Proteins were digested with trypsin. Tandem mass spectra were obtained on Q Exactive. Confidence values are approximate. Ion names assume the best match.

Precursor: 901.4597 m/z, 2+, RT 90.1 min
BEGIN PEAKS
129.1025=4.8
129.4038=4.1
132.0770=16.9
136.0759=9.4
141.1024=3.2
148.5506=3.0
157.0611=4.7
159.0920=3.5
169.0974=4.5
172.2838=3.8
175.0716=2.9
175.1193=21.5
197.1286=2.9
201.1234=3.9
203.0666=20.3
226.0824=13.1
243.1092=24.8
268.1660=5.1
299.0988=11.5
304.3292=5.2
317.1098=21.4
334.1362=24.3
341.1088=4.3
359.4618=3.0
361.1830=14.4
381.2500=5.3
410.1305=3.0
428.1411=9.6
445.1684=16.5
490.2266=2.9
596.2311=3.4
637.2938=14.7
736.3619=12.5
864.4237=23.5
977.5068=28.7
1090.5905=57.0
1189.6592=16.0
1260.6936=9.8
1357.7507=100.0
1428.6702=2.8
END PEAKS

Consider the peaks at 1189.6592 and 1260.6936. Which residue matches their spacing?
Taking the difference yields 71.0344, in agreement with alanine (A), residue mass 71.0371.

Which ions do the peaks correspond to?
m/z 175.1193: y1 +R
m/z 361.1830: y3 +GE
m/z 490.2266: y4 +E
m/z 637.2938: y5 +F
m/z 736.3619: y6 +V
m/z 864.4237: y7 +Q
m/z 977.5068: y8 +I
m/z 1090.5905: y9 +L
m/z 1189.6592: y10 +V
m/z 1260.6936: y11 +A
m/z 1357.7507: y12 +P
m/z 203.0666: b2 +SD
m/z 317.1098: b3 +N
m/z 445.1684: b4 +Q
m/z 299.0988: b3-H2O
m/z 428.1411: b4-NH3
m/z 596.2311: b6-NH3
m/z 175.0716: a2
m/z 141.1024: PA-CO internal
m/z 169.0974: PA internal
m/z 243.1092: NQ internal
m/z 268.1660: PAV internal
m/z 381.2500: PAVL internal

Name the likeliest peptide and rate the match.
SDNQPAVLIQVFEGER
ID confidence: very strong